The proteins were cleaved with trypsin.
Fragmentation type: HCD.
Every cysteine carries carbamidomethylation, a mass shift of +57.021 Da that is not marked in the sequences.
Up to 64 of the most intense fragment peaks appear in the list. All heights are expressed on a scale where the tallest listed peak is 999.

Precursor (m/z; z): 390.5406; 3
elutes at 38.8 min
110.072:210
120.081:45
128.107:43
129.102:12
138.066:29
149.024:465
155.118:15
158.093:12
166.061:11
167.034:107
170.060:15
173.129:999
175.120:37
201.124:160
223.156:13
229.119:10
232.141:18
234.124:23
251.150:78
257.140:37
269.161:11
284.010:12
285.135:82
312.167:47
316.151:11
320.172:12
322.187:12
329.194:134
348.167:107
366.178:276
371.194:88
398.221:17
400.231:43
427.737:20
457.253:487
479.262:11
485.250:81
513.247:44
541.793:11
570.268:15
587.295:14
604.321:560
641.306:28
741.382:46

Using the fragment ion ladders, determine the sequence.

The precursor is at m/z 390.5406, its charge is 3+, and its neutral mass is 1168.600 Da.

y ladder (C-terminus first), start = water + proton (19.018):
y1 175.120: +156.102 = R
y2 232.141: +57.021 = G
y3 329.194: +97.053 = P
y4 400.231: +71.037 = A
y5 457.253: +57.022 = G
y6 604.321: +147.068 = F
y7 741.382: +137.061 = H
Last y ion to MH+: 428.23 = unidentified residues

b ions, from the N-terminus, starting at a proton (1.007):
b2 201.124: +200.117 = a gap, perhaps L/I + S, or T + V
b3 316.151: +115.027 = D

Joining the ladders at b 316.151 and y 741.382: 113.08 = L/I

So far the sequence reads [200.117]DLHFGAPGR, with masses in place of the unread parts. L is written for L/I.

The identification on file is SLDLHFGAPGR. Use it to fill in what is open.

200.117 = SL (calculated 200.116)
The peptide's calculated mass is 1168.599 Da.

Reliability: 99%
What each peak is:
173.13	a2
604.32	y6
457.25	y5
366.18	int DLH
110.07	imm. H
201.12	b2
329.19	y3
371.19	y7^2+
285.14	int HF
485.25	y9^2+
251.15	int LH
312.17	y3-NH3
741.38	y7
120.08	imm. F
513.25	int DLHF
400.23	y4
175.12	y1
257.14	int HF-CO
427.74	y8^2+
232.14	y2
398.22	int LHF
587.30	y6-NH3
223.16	int LH-CO
158.09	y1-NH3
316.15	b3
479.26	int LDLH
541.79	y10^2+
229.12	int LD